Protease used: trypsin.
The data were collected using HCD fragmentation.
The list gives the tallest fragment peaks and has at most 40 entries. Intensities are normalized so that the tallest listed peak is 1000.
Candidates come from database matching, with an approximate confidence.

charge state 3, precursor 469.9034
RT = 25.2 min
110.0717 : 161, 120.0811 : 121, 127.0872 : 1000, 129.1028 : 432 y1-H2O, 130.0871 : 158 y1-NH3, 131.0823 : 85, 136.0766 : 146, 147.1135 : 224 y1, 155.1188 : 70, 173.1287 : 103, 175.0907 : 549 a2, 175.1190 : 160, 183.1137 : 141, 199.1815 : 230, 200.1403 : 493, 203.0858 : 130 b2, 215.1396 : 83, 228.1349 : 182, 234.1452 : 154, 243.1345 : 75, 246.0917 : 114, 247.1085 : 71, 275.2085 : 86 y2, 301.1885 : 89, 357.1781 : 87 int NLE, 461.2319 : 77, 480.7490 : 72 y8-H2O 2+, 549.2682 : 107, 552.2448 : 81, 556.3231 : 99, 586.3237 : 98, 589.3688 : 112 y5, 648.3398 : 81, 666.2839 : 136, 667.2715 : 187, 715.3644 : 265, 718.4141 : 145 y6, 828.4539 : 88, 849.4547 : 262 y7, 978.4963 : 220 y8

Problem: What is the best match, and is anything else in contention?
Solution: AMNLEMESNLKK
Conf.: secure
Could also be: nothing close

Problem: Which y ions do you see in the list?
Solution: y1, y2, y5, y6, y7 and y8.

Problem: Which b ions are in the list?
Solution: b2.

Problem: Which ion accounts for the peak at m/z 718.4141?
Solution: What appears at m/z 718.4141 is y6, namely the last 6 residues (ESNLKK), charge 1+.